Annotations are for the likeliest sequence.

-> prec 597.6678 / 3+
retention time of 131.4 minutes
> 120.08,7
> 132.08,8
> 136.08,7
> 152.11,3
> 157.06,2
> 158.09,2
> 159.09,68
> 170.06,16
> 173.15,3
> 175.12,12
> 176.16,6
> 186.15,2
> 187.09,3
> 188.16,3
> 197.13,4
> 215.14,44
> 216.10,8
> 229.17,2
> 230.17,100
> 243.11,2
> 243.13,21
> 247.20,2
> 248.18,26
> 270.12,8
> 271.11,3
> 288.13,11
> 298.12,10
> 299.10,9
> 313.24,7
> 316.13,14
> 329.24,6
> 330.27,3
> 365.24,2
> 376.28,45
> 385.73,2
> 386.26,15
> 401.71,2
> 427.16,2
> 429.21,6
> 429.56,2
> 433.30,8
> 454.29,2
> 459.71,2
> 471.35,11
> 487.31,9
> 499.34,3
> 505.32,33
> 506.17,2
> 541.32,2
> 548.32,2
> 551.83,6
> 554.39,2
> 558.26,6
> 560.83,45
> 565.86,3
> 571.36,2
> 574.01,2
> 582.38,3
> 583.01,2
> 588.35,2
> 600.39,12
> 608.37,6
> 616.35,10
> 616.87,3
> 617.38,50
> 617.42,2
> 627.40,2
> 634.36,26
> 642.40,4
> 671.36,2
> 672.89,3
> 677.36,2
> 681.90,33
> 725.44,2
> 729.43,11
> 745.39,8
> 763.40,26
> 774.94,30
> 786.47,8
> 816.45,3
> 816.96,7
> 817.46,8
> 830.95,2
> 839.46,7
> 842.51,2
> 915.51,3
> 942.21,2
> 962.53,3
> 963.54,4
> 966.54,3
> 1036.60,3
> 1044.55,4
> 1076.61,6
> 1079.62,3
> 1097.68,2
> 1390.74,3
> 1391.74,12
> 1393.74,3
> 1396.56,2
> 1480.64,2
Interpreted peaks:
- y1+, 376.28
- y2+, 505.32
- y3+, 634.36
- y4+, 763.40
- y5++, 560.83
- y6++, 617.38
- y7++, 681.90
- y8++, 774.94
- y9++, 839.46
- b2+, 243.13
- b3+, 429.21
- b4+, 558.26
- y2-H2O+, 487.31
- y3-H2O+, 616.35
- y4-H2O+, 745.39
- y5-H2O++, 551.83
- y6-H2O++, 608.37
- y7-H2O++, 672.89
- y9-NH3++, 830.95
- a2+, 215.14
- int EW-CO, 288.13
- int EW-H2O, 298.12
- int EW, 316.13
- int LK[+229.1629], 471.35
- int ELK[+229.1629]-H2O, 582.38
- int ELK[+229.1629], 600.39
- int ELK[+229.1629]E, 729.43
- int WELK[+229.1629], 786.47
- Imm-W, 159.09
- intact tag, 230.17
Assignment: LEWELK[+229.1629]EEEK[+229.1629]
Reliability: almost certain
PTMs: a TMT 6/10/11-plex tag on K6 and a TMT 6/10/11-plex tag on K10 | Chemical formula: C76[13C]8H133N15[15N]2O25 | Bonds covered: 9 of 9 | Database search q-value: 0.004 | Protein's organism: Homo sapiens | Neutral mass: 1789.982 Da

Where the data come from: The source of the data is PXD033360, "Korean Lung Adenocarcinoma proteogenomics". The sample was obtained from Homo sapiens. The sample: material: lung tissue; clinical group: never-smoker lung adenocarcinoma without EGFR or ALK alteration; extract: tryptic peptides, high-pH reversed-phase fraction, global proteome; fraction: 17. Digestion was done with trypsin. The measurements used Q Exactive as the mass spectrometer and HCD for fragmentation.